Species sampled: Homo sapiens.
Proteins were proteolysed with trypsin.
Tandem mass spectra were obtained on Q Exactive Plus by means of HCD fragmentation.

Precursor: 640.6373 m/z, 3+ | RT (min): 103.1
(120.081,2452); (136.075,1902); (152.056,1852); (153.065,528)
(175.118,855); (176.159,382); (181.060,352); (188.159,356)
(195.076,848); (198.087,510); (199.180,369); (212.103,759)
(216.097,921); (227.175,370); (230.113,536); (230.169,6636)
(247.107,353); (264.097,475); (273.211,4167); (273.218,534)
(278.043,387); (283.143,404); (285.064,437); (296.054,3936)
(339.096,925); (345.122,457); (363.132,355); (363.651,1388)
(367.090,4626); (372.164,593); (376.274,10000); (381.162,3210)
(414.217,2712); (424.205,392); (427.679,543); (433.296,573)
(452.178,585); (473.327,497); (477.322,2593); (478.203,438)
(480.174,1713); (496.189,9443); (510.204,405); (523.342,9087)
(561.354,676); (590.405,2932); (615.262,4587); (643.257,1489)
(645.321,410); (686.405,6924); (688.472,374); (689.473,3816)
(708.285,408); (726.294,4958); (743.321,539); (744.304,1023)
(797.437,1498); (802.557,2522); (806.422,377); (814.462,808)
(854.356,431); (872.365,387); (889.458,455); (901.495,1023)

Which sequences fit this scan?
[+229.1629]-C[+47.9847]DFTQM[+15.9949]SQYFK[+229.1629]
Confidence in the match: 90%

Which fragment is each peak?
ion	m/z
y1	376.274
b2	496.189
y2	523.342
y3	686.405
tag ion	230.169
b4-H2O	726.294
a3	615.262
b1	381.162
immonium F	120.081
immonium Y	136.075
y4-NH3	797.437
b3	643.257
b4	744.304
y5	901.495
internal SQ	216.097
y4	814.462
internal TQ-H2O	212.103
internal TQ	230.113
internal SQ-H2O	198.087
internal QM[+15.9949]S-H2O	345.122
b5-H2O	854.356
b5	872.365
internal QM[+15.9949]S	363.132

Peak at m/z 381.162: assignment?
m/z 381.162 represents b1, namely the first residue (C), charge 1+.